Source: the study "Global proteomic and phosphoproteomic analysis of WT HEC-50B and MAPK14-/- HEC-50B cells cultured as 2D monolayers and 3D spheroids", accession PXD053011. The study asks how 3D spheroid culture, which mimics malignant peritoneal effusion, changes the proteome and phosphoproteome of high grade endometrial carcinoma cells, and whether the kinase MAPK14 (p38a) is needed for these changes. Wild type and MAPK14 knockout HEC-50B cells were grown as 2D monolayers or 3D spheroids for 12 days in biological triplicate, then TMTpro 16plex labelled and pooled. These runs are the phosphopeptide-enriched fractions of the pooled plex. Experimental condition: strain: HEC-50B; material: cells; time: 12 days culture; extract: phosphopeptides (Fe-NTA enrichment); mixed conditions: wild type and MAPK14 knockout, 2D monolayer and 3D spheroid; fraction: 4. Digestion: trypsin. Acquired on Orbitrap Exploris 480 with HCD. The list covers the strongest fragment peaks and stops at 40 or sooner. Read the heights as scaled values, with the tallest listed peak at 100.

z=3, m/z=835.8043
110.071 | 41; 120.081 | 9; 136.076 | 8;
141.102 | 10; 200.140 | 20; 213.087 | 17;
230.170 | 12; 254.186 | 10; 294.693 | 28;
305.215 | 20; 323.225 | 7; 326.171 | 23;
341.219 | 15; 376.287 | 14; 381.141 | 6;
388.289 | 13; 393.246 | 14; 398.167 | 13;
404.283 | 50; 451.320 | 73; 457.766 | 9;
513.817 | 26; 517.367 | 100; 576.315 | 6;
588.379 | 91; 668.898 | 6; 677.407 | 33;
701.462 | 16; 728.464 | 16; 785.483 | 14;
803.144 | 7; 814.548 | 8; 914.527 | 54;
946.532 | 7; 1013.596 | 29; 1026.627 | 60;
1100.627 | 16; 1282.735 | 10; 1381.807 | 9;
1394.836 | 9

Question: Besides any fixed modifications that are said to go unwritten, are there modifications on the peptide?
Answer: Yes. Modification(s): a TMTpro tag on the N-terminus, phosphorylation on S10 and a TMTpro tag on K17.

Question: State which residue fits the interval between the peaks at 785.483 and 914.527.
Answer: That is a gap of 129.044, so it matches glutamate (E) (residue mass 129.043).

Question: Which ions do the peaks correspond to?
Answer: 451.320: y1 +K(tmtpro) | 588.379: y2 +H | 294.693: y2 2+ | 701.462: y3 +I | 814.548: y4 +L | 1026.627: y6 +PD | 513.817: y6 2+ | 404.283: b1 +(tmtpro)-V | 517.367: b2 +L | 728.464: b4 +PN | 785.483: b5 +G | 914.527: b6 +E | 1013.596: b7 +V | 1100.627: b8 +S | 1394.836: y10-H3PO4 | 1282.735: b10-H3PO4 | 1381.807: b11-H3PO4 | 376.287: a1 | 803.144: prec-H3PO4 3+ | 213.087: internal-PD | 326.171: internal-PDL | 398.167: internal-PNGE | 576.315: internal-PDLIH | 110.071: immonium H | 305.215: tag ion

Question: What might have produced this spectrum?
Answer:
1. (tmtpro)-VLPNGEVSLS(ph)VPDLIHK(tmtpro)	95%

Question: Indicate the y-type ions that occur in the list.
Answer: y1, y2, y3, y4 and y6.

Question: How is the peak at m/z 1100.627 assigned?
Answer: Identity of m/z 1100.627: b8 - the first 8 residues (VLPNGEVS), charge 1+.

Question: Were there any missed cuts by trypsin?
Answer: No.